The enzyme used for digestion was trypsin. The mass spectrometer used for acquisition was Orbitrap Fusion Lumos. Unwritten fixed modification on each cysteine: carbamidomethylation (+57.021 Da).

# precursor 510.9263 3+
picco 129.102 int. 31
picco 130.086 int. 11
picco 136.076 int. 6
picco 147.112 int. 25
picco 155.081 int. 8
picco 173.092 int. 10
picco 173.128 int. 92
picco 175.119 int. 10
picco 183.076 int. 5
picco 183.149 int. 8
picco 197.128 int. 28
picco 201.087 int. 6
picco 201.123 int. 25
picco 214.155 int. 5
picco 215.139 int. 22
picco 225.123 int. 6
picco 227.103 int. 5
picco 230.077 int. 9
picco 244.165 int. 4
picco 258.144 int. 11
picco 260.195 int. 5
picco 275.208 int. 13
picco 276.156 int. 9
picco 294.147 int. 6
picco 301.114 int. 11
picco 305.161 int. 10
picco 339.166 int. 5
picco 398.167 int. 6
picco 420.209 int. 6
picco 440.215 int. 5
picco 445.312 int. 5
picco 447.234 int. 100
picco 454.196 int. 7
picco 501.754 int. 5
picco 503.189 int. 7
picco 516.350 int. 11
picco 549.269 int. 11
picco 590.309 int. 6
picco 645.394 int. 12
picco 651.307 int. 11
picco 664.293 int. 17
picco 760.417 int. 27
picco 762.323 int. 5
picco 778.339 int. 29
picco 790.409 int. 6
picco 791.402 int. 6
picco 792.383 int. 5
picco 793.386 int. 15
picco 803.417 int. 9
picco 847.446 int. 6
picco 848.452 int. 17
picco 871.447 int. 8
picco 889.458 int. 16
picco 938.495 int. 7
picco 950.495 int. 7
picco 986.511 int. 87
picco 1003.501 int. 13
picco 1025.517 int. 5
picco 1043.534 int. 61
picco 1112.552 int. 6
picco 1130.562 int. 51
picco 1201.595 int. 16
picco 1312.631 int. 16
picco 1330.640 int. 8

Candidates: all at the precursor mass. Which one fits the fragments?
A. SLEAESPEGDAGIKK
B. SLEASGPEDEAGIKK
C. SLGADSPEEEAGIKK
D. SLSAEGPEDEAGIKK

Option B. b and y ions with a match: 8 for A, 13 for B, 8 for C and 11 for D.

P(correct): 99%
Peaks accounted for:
a(2) 173.128
y(9) 986.511
y(10) 1043.534
y(11) 1130.562
y(1)-H2O 129.102
y(7) 760.417
b(2) 201.123
y(1) 147.112
y(8) 889.458
y(12) 1201.595
y(13)-H2O 1312.631
y(2) 275.208
y(6) 645.394
y(5) 516.350
y(1)-NH3 130.086
EA-CO internal 173.092
y(13) 1330.640
GP internal 155.081
y(8)-H2O 871.447
EA internal 201.087
y(11)-H2O 1112.552
y(4) 445.312
EA-H2O internal 183.076
PE internal 227.103
y(10)-H2O 1025.517